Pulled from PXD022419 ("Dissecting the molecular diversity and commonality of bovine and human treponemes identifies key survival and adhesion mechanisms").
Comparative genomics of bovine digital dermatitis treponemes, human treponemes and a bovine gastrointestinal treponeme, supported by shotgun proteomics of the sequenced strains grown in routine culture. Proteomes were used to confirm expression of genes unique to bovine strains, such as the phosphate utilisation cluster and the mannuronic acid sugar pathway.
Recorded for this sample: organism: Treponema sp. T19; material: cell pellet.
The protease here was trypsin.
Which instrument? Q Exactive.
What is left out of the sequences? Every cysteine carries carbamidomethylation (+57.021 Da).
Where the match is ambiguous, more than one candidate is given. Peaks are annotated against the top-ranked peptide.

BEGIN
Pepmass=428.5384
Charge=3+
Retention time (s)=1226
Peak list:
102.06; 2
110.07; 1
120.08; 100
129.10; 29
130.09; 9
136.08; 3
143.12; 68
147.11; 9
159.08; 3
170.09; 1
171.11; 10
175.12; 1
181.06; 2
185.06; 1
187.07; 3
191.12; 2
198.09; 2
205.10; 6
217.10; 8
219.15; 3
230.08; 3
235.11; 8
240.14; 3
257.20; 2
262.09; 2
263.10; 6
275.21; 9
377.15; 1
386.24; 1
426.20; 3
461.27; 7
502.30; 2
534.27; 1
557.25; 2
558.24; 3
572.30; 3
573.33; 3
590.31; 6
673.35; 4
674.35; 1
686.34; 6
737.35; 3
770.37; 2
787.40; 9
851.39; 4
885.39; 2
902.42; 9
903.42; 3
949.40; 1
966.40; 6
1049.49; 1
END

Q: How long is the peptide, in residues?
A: 11 residues long.

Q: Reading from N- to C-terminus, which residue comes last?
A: K, lysine.

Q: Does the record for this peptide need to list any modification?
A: Yes, record oxidation on M6.

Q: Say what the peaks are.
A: 147.11 [y1+] | 275.21 [y2+] | 461.27 [y4+] | 590.31 [y5+] | 737.35 [y6+] | 851.39 [y7+] | 426.20 [y7++] | 557.25 [y9++] | 171.11 [b2+] | 129.10 [y1-H2O+] | 130.09 [y1-NH3+] | 257.20 [y2-H2O+] | 386.24 [y3-H2O+] | 572.30 [y5-H2O+] | 673.35 [y6-CH4SO+] | 787.40 [y7-CH4SO+] | 902.42 [y8-CH4SO+] | 949.40 [y8-NH3+] | 1049.49 [y9-CH4SO+] | 143.12 [a2+] | 159.08 [int. EG-CO] | 187.07 [int. EG] | 230.08 [int. DN] | 235.11 [int. FD-CO] | 262.09 [int. NM(+15.99)] | 263.10 [int. FD] | 377.15 [int. FDN] | 102.06 [imm E] | 120.08 [imm F]

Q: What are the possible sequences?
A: AVFDNM(+15.99)EGEKK, 99%

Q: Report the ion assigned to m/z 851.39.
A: The peak at m/z 851.39 is y7+: the last 7 residues (NMEGEKK), charge 1+.

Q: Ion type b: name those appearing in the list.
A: b2.